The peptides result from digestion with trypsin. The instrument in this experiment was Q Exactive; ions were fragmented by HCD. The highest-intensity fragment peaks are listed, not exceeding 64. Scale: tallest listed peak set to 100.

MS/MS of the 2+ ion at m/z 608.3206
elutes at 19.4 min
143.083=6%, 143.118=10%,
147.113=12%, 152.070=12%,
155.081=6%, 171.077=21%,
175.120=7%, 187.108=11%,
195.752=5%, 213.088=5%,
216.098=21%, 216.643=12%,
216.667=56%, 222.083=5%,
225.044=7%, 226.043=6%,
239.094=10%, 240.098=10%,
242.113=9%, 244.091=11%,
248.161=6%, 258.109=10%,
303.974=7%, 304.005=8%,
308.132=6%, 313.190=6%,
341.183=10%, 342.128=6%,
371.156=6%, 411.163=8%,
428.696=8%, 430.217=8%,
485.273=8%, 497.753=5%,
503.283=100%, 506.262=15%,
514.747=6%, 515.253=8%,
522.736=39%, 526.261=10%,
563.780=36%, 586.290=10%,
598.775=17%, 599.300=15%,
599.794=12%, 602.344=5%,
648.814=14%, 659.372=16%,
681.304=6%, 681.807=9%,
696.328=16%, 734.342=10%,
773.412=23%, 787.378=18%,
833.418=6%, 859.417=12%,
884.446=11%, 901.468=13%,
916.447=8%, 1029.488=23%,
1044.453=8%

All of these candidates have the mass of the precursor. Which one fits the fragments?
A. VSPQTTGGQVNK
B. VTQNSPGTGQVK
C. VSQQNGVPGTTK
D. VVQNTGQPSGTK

Option C: VSQQNGVPGTTK. Counting the matched b and y ions gives 2 for A, 2 for B, 8 for C and 2 for D.

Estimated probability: 0.99
Marked peaks:
147.11,y1
248.16,y2
503.28,y5
602.34,y6
659.37,y7
773.41,y8
901.47,y9
187.11,b2
485.27,y5-H2O
884.45,y9-NH3
506.26,y10-H2O++
696.33,b7-NH3